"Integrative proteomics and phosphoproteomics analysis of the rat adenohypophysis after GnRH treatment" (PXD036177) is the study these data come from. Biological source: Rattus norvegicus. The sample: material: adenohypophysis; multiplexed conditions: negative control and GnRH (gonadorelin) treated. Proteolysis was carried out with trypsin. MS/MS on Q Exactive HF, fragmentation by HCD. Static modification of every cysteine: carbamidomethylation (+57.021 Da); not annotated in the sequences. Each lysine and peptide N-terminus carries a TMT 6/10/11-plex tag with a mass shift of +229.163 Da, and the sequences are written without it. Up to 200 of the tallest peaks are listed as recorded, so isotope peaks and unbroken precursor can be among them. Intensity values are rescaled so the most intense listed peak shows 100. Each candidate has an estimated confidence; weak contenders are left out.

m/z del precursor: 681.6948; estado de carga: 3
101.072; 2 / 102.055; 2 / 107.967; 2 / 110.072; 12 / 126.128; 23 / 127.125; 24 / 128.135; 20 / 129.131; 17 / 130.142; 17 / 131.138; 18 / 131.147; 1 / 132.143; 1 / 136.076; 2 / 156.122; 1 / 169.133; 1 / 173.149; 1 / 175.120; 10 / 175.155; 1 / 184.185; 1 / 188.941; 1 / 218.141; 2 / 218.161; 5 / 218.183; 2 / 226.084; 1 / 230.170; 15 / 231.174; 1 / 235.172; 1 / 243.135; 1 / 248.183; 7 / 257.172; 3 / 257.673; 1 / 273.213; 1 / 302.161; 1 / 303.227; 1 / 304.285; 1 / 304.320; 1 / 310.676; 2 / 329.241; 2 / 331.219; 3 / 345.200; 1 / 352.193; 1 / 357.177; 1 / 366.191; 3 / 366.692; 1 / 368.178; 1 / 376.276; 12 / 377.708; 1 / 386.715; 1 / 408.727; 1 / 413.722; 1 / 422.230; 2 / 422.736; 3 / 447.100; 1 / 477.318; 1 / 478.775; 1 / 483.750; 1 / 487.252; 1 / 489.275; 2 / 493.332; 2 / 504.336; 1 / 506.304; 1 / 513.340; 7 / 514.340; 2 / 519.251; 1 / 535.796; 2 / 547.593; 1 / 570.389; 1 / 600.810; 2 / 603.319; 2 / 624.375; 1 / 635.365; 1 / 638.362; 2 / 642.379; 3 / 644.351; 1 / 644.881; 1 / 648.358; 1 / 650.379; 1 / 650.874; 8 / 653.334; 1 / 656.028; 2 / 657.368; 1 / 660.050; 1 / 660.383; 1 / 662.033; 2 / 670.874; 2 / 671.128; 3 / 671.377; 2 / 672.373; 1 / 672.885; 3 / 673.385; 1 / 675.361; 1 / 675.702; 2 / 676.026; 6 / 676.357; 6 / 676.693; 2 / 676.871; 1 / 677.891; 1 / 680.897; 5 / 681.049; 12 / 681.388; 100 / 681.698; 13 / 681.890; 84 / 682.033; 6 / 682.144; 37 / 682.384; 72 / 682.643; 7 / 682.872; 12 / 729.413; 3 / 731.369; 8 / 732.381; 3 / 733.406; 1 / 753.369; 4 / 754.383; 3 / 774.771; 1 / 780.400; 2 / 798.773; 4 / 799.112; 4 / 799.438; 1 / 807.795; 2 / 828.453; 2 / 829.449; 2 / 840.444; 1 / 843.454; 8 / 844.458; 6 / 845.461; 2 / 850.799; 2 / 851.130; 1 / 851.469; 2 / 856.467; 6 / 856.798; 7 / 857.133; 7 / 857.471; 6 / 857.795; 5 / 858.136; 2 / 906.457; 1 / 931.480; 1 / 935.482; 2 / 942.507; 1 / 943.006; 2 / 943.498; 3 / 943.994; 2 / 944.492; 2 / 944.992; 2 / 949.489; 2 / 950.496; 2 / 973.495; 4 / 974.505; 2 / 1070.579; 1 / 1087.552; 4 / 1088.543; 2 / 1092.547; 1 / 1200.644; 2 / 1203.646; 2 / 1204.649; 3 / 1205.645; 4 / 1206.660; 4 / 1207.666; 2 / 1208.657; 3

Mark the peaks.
[(376.28, "y1 +K"), (513.34, "y2 +H"), (257.17, "y2^2+"), (642.38, "y3 +E"), (729.41, "y4 +S"), (843.45, "y5 +N"), (422.23, "y5^2+"), (478.78, "y6^2+ +L"), (1070.58, "y7 +N"), (535.80, "y7^2+"), (329.24, "b1 +V"), (489.28, "b2 +C"), (603.32, "b3 +N"), (731.37, "b4 +Q"), (973.50, "b6 +IE"), (1087.55, "b7 +N"), (1200.64, "b8 +L"), (624.38, "y3-H2O"), (413.72, "y5-NH3^2+"), (648.36, "y9-NH3^2+"), (675.70, "precursor-H2O^3+"), (676.03, "precursor-NH3^3+"), (681.70, "precursor^3+"), (357.18, "IEN internal"), (101.07, "immonium Q"), (102.06, "immonium E"), (110.07, "immonium H"), (230.17, "whole tag"), (126.13, "reporter"), (127.13, "reporter"), (128.14, "reporter"), (129.13, "reporter"), (130.14, "reporter"), (131.14, "reporter"), (131.15, "reporter"), (132.14, "reporter 13C"), (231.17, "whole tag 13C"), (257.67, "y2^2+ 13C"), (514.34, "y2 13C"), (676.36, "precursor-NH3^3+ 13C"), (676.69, "precursor-NH3^3+ 13C2"), (682.03, "precursor^3+ 13C"), (844.46, "y5 13C"), (845.46, "y5 13C2"), (974.51, "b6 13C")]

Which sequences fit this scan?
- VCNQIENLNSEHK (secure)

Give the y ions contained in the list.
y1, y2, y3, y4, y5, y6 and y7.